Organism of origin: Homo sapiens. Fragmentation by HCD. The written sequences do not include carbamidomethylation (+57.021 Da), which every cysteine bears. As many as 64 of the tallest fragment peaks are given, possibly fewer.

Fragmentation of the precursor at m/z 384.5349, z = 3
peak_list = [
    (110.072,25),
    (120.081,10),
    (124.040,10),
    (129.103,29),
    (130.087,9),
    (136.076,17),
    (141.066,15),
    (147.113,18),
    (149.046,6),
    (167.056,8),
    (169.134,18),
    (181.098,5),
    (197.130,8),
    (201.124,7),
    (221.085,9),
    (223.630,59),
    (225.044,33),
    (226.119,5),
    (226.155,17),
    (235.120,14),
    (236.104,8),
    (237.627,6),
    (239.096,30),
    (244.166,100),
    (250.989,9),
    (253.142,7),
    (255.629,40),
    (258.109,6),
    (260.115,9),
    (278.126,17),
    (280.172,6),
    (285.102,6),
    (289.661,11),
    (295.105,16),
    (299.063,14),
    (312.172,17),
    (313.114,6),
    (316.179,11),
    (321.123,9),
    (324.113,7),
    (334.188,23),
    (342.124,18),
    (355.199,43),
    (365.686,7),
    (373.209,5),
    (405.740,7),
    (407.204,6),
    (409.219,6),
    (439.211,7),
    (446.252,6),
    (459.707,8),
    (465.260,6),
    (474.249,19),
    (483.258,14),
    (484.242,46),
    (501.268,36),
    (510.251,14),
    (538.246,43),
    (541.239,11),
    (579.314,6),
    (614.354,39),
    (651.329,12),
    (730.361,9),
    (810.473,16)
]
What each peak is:
147.113,y1 +K
244.166,y2 +P
373.209,y3 +E
501.268,y4 +Q
614.354,y5 +L
810.473,y7 +PV
405.740,y7++
342.124,b3 +GM(+15.99)H
538.246,b5 +PV
651.329,b6 +L
129.103,y1-H2O
130.087,y1-NH3
226.155,y2-H2O
355.199,y3-H2O
483.258,y4-H2O
484.242,y4-NH3
465.260,y8-H2O++
141.066,b2-CH4SO
278.126,b3-CH4SO
324.113,b3-H2O
474.249,b5-CH4SO
510.251,a5
169.134,int(PV-CO)
197.130,int(PV)
235.120,int(HP)
258.109,int(QE)
285.102,int(M(+15.99)H)
334.188,int(HPV)
110.072,imm(H)
ID: GM(+15.99)HPVLQEPK
Estimated confidence: very strong
PTMs: oxidation on M2 | Share of listed intensity explained: 59% | Backbone bonds with an ion: 6 of 9 | Source protein: POU domain, class 4, transcription factor 3 (POU4F3, Q15319) | Location: 11-20 | Taxon: Homo sapiens | Order not fixed by the main ion series: G1-H3, P4-V5